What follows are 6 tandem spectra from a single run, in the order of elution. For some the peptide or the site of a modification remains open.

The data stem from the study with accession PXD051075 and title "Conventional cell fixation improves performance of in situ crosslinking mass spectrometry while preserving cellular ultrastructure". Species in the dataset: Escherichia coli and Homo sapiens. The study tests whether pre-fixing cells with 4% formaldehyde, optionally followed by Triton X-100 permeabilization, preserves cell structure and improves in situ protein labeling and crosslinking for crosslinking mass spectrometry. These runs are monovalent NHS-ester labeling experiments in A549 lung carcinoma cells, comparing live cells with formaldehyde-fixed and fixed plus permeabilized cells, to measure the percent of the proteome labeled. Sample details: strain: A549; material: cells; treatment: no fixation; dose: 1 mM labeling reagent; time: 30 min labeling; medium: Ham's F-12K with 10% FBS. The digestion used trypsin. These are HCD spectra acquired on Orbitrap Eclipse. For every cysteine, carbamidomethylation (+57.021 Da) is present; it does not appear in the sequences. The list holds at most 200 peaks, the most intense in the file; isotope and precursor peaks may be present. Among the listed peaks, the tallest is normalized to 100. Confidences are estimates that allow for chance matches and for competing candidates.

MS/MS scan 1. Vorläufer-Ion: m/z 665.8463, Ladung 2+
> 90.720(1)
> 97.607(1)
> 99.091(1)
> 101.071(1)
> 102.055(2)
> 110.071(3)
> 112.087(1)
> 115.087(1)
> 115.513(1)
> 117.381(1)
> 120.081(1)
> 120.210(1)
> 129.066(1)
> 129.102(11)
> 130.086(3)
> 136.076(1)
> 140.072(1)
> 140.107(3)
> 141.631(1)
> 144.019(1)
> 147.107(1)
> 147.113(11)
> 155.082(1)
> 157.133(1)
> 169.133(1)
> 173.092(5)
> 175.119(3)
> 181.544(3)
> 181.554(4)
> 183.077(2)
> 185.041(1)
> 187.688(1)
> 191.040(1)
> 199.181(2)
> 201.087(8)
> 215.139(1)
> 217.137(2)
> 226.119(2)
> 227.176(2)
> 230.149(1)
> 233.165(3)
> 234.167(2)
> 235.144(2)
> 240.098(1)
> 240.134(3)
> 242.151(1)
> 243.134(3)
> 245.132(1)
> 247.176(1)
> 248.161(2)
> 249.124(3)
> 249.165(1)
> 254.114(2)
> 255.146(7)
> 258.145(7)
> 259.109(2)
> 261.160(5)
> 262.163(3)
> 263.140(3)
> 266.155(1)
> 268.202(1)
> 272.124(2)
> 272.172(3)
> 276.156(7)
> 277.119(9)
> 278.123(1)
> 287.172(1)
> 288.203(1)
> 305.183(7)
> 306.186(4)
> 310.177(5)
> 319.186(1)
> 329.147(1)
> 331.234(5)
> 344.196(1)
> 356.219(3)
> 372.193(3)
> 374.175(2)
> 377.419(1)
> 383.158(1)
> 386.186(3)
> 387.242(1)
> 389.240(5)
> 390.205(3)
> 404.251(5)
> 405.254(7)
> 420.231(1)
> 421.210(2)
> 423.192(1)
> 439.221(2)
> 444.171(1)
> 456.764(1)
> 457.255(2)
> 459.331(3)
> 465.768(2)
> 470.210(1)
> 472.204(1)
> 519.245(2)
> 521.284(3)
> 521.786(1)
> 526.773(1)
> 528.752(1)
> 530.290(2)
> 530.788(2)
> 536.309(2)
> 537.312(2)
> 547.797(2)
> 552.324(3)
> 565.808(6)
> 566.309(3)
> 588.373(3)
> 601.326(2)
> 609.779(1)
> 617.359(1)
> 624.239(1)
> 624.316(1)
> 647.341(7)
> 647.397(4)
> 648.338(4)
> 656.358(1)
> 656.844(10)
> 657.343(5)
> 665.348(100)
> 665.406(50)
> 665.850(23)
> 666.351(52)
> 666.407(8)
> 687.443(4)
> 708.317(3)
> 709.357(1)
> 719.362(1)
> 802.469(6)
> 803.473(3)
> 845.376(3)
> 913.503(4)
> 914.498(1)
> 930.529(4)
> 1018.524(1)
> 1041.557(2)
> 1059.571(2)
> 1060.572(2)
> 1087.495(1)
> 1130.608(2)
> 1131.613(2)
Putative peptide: EAAEQDVEKK[+56.0262]K, probability 85%
Theoretical neutral mass: 1329.6776 Da | From protein: Large ribosomal subunit protein eL13 (RPL13, P26373) | Protein positions: 201-211
Identified fragments: 101.071 Q immonium, 102.055 a1, 129.102 y1-H2O, 130.086 y1-NH3, 147.113 y1, 173.092 a2, 183.077 b2-H2O, 201.087 b2, 254.114 b3-H2O, 272.124 b3, 329.147 internal AEQ, 331.234 y2, 383.158 b4-H2O, 444.171 internal AEQD, 456.764 y7-H2O++, 457.255 y7-NH3++, 459.331 y3, 465.768 y7++, 472.204 internal EQDV, 521.284 y8-H2O++, 521.786 y8-H2O++ M+1, 530.290 y8++, 530.788 y8++ M+1, 565.808 y9++, 566.309 y9++ M+1, 588.373 y4, 601.326 y10++, 656.844 prec-H2O++, 657.343 prec-H2O++ M+1, 665.850 prec++, 687.443 y5, 802.469 y6, 803.473 y6 M+1, 913.503 y7-NH3, 914.498 y7-NH3 M+1, 930.529 y7, 1041.557 y8-H2O, 1059.571 y8, 1060.572 y8 M+1, 1130.608 y9, 1131.613 y9 M+1

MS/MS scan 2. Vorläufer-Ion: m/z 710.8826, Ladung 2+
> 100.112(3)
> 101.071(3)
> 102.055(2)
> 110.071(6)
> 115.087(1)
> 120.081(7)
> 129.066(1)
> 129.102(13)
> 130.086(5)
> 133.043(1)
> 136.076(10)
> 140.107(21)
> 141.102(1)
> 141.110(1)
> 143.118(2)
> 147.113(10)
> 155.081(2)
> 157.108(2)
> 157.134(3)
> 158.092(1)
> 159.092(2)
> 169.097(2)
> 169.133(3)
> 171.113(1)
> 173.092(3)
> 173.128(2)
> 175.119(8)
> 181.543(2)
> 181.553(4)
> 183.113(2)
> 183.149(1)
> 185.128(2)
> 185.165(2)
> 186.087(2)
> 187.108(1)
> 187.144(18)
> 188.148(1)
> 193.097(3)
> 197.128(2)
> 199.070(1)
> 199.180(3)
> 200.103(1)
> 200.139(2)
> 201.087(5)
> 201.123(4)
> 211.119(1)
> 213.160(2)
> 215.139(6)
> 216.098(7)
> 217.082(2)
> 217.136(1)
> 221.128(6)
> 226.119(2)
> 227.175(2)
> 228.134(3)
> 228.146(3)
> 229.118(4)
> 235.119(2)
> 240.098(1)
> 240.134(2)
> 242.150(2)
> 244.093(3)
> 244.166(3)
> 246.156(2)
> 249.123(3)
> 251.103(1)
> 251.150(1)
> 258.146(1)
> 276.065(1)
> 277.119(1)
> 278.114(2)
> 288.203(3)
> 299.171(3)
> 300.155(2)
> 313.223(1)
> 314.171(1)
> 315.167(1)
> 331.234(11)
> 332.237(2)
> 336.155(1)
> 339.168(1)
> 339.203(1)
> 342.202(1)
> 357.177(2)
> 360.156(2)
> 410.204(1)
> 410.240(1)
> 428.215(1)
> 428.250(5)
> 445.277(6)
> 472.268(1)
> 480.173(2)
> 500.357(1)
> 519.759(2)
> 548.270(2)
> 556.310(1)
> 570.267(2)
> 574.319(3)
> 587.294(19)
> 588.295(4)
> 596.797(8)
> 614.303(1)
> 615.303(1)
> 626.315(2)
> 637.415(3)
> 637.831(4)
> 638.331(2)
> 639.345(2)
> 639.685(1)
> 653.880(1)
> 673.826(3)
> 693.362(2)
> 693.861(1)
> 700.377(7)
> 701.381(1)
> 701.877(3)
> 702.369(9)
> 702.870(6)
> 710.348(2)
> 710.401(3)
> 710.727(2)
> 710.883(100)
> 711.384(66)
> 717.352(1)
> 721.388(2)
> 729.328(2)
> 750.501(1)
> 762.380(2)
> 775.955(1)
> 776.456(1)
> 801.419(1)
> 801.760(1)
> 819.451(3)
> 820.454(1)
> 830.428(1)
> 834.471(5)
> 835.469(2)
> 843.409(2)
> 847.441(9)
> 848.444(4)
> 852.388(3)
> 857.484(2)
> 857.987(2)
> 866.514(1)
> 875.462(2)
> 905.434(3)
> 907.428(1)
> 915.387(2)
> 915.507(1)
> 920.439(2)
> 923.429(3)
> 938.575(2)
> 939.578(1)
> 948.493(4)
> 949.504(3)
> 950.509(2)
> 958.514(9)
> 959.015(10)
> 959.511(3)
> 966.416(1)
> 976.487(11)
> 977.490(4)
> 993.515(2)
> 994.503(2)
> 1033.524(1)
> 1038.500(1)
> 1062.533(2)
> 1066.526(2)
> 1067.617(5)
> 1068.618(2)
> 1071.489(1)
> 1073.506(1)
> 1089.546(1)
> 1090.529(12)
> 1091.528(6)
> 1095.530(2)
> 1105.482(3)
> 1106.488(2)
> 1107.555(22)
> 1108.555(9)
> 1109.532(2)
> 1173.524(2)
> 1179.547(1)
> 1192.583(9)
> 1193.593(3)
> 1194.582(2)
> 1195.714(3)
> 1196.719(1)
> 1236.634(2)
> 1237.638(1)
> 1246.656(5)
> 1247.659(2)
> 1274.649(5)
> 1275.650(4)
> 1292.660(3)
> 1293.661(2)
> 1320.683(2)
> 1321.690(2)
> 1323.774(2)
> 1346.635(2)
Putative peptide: RAPFDLFENK[+56.0262]K, probability 90%
Theoretical neutral mass: 1419.7510 Da
Identified fragments: 102.055 E immonium, 120.081 F immonium, 129.102 y1-H2O, 130.086 y1-NH3, 147.113 y1, 211.119 b2-NH3, 228.146 b2, 313.223 y2-H2O, 331.234 y2, 332.237 y2 M+1, 360.156 internal PFD, 410.204 internal ENK[+56.0262]-H2O, 428.215 internal ENK[+56.0262], 428.250 y3-NH3, 445.277 y3, 472.268 b4, 556.310 y4-H2O, 570.267 b5-NH3, 574.319 y4, 587.294 b5, 588.295 b5 M+1, 637.831 b10++, 638.331 b10++ M+1, 700.377 b6, 701.381 b6 M+1, 701.877 prec-H2O++, 702.369 prec-NH3++, 702.870 prec-NH3++ M+1, 710.883 prec++, 711.384 prec++ M+1, 721.388 y5, 819.451 a7, 820.454 a7 M+1, 834.471 y6, 835.469 y6 M+1, 847.441 b7, 848.444 b7 M+1, 948.493 a8, 949.504 a8 M+1, 950.509 a8 M+2, 976.487 b8, 977.490 b8 M+1, 1062.533 a9, 1073.506 b9-NH3, 1090.529 b9, 1091.528 b9 M+1, 1246.656 y10-H2O, 1247.659 y10-H2O M+1, 1274.649 b10, 1275.650 b10 M+1

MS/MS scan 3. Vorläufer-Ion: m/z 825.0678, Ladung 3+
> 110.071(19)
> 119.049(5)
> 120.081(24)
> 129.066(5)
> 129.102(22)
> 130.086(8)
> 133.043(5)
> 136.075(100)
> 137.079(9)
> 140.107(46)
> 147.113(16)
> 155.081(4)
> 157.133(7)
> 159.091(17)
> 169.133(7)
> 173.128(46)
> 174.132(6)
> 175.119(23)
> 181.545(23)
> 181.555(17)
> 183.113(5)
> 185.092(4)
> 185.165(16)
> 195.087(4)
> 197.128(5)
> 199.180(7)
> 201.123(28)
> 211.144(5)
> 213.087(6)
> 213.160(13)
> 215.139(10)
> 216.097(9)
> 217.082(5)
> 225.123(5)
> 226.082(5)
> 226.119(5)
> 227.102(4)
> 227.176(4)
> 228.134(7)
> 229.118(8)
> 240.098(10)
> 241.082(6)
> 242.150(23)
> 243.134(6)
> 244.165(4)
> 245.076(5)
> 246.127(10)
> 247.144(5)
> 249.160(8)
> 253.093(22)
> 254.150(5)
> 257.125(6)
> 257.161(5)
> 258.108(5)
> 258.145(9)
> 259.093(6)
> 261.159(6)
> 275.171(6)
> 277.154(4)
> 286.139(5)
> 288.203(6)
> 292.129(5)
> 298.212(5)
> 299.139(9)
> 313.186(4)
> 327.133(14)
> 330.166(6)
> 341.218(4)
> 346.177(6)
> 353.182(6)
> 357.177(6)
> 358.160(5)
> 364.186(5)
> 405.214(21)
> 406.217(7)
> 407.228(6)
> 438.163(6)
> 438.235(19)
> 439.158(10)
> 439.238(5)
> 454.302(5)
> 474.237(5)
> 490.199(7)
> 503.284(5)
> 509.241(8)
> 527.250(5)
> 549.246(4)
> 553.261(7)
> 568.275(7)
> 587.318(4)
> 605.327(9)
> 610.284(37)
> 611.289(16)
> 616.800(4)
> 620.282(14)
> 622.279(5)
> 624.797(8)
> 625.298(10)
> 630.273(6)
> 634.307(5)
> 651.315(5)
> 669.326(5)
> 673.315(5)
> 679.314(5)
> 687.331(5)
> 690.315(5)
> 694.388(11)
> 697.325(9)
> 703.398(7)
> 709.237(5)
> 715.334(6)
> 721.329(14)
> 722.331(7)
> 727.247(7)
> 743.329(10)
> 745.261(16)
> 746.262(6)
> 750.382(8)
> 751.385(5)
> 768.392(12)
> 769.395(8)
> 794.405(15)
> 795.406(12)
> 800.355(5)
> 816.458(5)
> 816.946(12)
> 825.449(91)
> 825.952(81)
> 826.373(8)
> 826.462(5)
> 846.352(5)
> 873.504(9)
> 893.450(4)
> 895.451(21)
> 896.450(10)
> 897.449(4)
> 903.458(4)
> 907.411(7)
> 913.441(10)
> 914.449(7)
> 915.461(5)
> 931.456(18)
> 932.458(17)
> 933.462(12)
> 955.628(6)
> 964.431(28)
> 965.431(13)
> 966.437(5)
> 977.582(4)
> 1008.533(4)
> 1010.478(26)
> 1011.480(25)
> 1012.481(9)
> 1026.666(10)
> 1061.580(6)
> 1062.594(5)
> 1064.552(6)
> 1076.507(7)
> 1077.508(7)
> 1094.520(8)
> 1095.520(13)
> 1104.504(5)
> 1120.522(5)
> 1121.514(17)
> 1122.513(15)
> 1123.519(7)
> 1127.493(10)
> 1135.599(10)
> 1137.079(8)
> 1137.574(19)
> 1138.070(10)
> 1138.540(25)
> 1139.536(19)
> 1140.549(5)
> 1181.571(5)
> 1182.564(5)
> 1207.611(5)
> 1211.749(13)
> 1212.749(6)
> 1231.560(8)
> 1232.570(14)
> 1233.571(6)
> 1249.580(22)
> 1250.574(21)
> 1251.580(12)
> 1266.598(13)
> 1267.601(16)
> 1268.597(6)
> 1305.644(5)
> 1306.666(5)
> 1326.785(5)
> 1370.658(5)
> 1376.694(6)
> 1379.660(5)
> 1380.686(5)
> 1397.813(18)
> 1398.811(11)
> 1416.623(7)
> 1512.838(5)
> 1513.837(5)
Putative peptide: YGK[+56.0262]SLYYYIQQDTK[+56.0262]GDYQK, probability 90%
Theoretical neutral mass: 2472.1849 Da
Identified fragments: 129.102 y1-H2O, 130.086 y1-NH3, 136.075 Y immonium, 137.079 Y immonium M+1, 147.113 y1, 257.161 y2-H2O, 258.145 y2-NH3, 275.171 y2, 346.177 internal SLY-H2O, 357.177 internal K[+56.0262]GD, 364.186 internal SLY, 405.214 b3, 406.217 b3 M+1, 438.235 y3, 439.238 y3 M+1, 474.237 b4-H2O, 490.199 internal YYY, 527.250 internal SLYY, 553.261 y4, 568.275 internal YYIQ, 587.318 b5-H2O, 605.327 b5, 610.284 y5, 611.289 y5 M+1, 624.797 y10-H2O++, 625.298 y10-H2O++ M+1, 750.382 b6-H2O, 751.385 b6-H2O M+1, 768.392 b6, 769.395 b6 M+1, 794.405 y6, 795.406 y6 M+1, 895.451 y7, 896.450 y7 M+1, 897.449 y7 M+2, 903.458 a7, 913.441 b7-H2O, 914.449 b7-H2O M+1, 931.456 b7, 932.458 b7 M+1, 933.462 b7 M+2, 1010.478 y8, 1011.480 y8 M+1, 1012.481 y8 M+2, 1076.507 b8-H2O, 1077.508 b8-H2O M+1, 1094.520 b8, 1120.522 y9-H2O, 1121.514 y9-NH3, 1122.513 y9-NH3 M+1, 1123.519 y9-NH3 M+2, 1138.540 y9, 1139.536 y9 M+1, 1140.549 y9 M+2, 1207.611 b9, 1249.580 y10-NH3, 1250.574 y10-NH3 M+1, 1251.580 y10-NH3 M+2, 1266.598 y10, 1267.601 y10 M+1, 1268.597 y10 M+2

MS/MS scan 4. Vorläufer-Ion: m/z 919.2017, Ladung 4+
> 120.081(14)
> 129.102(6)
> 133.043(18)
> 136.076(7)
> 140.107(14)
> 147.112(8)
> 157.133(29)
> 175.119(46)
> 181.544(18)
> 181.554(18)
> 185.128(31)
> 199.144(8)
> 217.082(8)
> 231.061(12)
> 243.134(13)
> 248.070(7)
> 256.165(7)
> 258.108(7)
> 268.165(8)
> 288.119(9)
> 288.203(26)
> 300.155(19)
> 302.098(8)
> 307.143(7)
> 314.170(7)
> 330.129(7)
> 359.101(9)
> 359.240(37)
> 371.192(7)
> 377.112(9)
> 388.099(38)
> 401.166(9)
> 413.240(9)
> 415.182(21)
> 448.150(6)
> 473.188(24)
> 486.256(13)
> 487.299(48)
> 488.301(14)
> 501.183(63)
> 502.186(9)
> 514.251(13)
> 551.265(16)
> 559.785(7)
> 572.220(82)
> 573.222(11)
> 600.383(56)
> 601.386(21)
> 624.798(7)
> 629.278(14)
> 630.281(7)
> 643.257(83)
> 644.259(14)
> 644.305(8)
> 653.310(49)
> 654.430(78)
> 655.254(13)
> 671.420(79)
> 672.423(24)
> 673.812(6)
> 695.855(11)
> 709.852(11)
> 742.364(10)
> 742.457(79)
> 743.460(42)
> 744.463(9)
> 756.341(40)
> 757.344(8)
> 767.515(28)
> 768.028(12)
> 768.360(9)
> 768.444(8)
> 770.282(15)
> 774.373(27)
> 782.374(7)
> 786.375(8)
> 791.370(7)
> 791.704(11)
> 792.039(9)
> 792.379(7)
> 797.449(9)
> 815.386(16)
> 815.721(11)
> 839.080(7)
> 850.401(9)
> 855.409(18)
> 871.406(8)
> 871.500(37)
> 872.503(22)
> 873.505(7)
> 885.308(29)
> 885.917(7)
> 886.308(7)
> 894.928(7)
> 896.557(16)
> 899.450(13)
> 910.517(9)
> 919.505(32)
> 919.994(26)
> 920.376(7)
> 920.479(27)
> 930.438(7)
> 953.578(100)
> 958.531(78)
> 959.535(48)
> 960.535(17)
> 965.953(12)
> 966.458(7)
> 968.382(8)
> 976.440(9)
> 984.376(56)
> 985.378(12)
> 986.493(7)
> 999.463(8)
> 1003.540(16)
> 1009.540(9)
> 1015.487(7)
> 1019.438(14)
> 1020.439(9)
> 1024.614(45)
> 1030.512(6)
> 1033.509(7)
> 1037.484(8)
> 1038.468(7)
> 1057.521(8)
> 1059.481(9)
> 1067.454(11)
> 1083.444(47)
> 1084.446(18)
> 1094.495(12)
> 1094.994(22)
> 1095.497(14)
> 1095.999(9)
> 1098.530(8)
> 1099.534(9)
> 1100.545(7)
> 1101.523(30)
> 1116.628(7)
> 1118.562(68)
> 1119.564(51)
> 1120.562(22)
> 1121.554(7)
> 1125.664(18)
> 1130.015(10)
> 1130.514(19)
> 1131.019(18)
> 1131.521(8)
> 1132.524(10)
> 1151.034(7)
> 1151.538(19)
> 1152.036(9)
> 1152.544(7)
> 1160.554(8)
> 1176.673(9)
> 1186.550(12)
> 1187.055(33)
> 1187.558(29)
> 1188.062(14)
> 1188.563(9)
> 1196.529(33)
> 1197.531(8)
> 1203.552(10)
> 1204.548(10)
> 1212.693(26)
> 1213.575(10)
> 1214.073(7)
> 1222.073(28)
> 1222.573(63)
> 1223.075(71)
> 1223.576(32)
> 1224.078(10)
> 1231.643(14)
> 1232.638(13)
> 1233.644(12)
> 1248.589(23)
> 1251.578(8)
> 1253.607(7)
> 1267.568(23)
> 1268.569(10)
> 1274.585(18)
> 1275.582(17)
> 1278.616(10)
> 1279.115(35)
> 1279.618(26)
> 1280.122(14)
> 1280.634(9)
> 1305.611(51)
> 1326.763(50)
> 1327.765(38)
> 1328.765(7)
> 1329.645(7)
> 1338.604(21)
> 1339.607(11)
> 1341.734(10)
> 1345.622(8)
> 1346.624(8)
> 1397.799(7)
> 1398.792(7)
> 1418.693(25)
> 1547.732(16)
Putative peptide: LADDVDLEQVAN[+0.9840]ETHGHVGADLAALCSEAALQAIR, probability 80%
Identified fragments: 133.043 C(cam) immonium, 157.133 a2, 175.119 y1, 185.128 b2, 256.165 internal LAA, 288.119 internal SEA, 288.203 y2, 300.155 b3, 302.098 internal ADD, 330.129 internal DDV, 359.101 internal CSE-H2O, 359.240 y3, 371.192 internal LEQ, 377.112 internal CSE, 401.166 internal ADDV, 415.182 b4, 448.150 internal CSEA, 486.256 a5, 487.299 y4, 488.301 y4 M+1, 514.251 b5, 559.785 y10++, 600.383 y5, 601.386 y5 M+1, 629.278 b6, 630.281 b6 M+1, 671.420 y6, 672.423 y6 M+1, 742.364 b7, 742.457 y7, 743.460 y7 M+1, 744.463 y7 M+2, 791.370 b23+++, 791.704 b23+++ M+1, 792.039 b23+++ M+2, 792.379 b23+++ M+3, 871.406 b8, 871.500 y8, 872.503 y8 M+1, 873.505 y8 M+2, 958.531 y9, 959.535 y9 M+1, 960.535 y9 M+2, 999.463 b9, 1094.495 b21++, 1094.994 b21++ M+1, 1095.497 b21++ M+2, 1095.999 b21++ M+3, 1098.530 b10, 1099.534 b10 M+1, 1100.545 b10 M+2, 1118.562 y10, 1119.564 y10 M+1, 1120.562 y10 M+2, 1151.034 b22++, 1186.550 b23++, 1222.073 b24++, 1222.573 b24++ M+1, 1223.075 b24++ M+2, 1223.576 b24++ M+3, 1231.643 y11, 1232.638 y11 M+1, 1233.644 y11 M+2, 1267.568 b12-NH3, 1268.569 b12-NH3 M+1, 1278.616 b25++, 1329.645 y26-NH3++

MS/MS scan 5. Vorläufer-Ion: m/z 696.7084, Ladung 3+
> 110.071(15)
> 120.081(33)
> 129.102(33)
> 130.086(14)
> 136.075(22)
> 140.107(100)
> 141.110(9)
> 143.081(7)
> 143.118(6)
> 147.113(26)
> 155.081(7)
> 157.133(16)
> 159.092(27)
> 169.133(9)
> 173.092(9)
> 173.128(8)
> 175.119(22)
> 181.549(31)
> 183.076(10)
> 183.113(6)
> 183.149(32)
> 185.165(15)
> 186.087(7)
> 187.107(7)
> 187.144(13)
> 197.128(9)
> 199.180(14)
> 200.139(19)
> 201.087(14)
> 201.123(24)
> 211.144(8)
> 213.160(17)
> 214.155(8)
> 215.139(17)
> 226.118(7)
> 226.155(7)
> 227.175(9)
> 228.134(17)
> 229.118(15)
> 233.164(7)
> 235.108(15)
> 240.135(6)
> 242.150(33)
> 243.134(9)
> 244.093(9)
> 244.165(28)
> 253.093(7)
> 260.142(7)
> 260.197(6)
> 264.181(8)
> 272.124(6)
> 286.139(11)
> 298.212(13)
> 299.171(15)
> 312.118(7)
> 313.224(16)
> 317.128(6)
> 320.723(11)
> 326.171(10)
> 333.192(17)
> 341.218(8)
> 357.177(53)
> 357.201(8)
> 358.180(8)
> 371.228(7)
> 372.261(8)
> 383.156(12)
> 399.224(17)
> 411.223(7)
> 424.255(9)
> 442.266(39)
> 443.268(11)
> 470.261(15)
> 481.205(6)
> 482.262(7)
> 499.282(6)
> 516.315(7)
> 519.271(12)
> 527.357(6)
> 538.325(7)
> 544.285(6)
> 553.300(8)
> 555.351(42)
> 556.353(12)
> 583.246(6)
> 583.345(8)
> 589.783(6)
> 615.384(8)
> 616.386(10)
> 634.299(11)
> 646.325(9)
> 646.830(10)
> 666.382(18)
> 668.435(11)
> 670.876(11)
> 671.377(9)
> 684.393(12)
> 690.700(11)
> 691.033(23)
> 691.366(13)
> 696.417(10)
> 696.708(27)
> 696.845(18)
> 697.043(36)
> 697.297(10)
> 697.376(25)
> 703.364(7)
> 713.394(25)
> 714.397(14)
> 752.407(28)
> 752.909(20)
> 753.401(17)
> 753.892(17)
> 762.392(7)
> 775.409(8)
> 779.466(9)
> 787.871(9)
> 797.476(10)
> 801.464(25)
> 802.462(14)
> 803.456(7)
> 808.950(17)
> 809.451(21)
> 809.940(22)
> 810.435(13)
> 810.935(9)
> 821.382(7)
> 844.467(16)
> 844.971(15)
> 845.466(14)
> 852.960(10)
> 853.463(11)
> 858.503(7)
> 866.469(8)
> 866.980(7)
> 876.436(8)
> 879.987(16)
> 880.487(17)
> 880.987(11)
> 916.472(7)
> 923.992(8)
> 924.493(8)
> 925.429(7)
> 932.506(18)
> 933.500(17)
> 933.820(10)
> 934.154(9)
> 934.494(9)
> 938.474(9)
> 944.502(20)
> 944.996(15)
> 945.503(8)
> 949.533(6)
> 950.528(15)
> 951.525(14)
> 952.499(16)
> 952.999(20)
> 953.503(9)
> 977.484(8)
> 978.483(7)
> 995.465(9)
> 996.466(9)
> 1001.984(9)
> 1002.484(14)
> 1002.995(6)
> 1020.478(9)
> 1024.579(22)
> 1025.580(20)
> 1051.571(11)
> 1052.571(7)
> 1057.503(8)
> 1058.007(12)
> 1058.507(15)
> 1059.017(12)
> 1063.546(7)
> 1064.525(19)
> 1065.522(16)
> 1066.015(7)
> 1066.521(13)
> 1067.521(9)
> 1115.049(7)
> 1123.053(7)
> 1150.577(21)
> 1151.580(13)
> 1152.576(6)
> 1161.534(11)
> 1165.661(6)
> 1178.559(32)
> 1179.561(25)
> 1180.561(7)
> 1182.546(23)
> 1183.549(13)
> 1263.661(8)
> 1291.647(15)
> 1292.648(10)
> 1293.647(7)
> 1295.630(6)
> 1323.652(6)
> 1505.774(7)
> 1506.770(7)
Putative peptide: K[+56.0262]GDILTLLNSTNKDWWK, probability 90%
Theoretical neutral mass: 2087.1051 Da | From protein: Spectrin alpha chain, non-erythrocytic 1 (SPTAN1, Q13813) | Protein positions: 990-1006
Identified fragments: 129.102 y1-H2O, 130.086 y1-NH3, 147.113 y1, 157.133 a1, 159.092 W immonium, 214.155 a2, 242.150 b2, 260.142 y3++, 286.139 internal GDI, 333.192 y2, 341.218 internal LLN, 357.177 b3, 358.180 b3 M+1, 399.224 internal GDIL, 442.266 a4, 443.268 a4 M+1, 470.261 b4, 519.271 y3, 555.351 a5, 556.353 a5 M+1, 583.345 b5, 589.783 y9++, 634.299 y4, 646.325 y10++, 646.830 y10++ M+1, 666.382 b6-H2O, 684.393 b6, 690.700 prec-H2O+++, 691.033 prec-NH3+++, 691.366 prec-NH3+++ M+1, 696.708 prec+++, 697.043 prec+++ M+1, 697.376 prec+++ M+2, 762.392 y5, 779.466 b7-H2O, 797.476 b7, 809.940 y13++, 810.435 y13++ M+1, 810.935 y13++ M+2, 866.469 y14++, 876.436 y6, 923.992 y15++, 924.493 y15++ M+1, 952.499 y16++, 952.999 y16++ M+1, 953.503 y16++ M+2, 977.484 y7, 978.483 y7 M+1, 1064.525 y8, 1065.522 y8 M+1, 1066.521 y8 M+2, 1067.521 y8 M+3, 1161.534 y9-NH3, 1178.559 y9, 1179.561 y9 M+1, 1180.561 y9 M+2, 1291.647 y10, 1292.648 y10 M+1, 1293.647 y10 M+2, 1505.774 y12, 1506.770 y12 M+1

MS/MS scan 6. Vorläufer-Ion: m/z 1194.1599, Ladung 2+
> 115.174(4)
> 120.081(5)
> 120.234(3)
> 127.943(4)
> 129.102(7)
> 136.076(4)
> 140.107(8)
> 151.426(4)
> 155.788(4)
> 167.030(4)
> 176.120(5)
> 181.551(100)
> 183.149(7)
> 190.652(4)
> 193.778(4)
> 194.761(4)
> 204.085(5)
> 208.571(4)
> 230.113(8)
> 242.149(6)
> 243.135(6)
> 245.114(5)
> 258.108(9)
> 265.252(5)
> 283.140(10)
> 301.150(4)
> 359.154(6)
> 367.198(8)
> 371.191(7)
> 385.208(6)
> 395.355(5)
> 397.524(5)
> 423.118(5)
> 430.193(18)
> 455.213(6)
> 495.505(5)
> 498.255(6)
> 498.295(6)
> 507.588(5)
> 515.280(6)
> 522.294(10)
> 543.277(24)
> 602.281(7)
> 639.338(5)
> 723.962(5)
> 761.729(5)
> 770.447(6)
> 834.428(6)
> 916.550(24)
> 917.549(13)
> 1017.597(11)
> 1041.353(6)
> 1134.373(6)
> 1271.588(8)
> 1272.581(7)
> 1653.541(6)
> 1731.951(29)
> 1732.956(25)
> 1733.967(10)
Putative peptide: ATQELIPIEDFITPLK[+56.0262]FLDK, probability 35%
Identified fragments: 120.081 F immonium, 129.102 y1-H2O, 245.114 y2-NH3, 283.140 b3-H2O, 301.150 b3, 359.154 internal TQE, 371.191 internal QEL, 430.193 b4, 455.213 internal PIED, 515.280 a5, 522.294 y4, 543.277 b5, 602.281 internal PIEDF, 639.338 b6-NH3, 770.447 internal PLK[+56.0262]FLD, 916.550 y7, 917.549 y7 M+1, 1017.597 y8, 1731.951 y14, 1732.956 y14 M+1, 1733.967 y14 M+2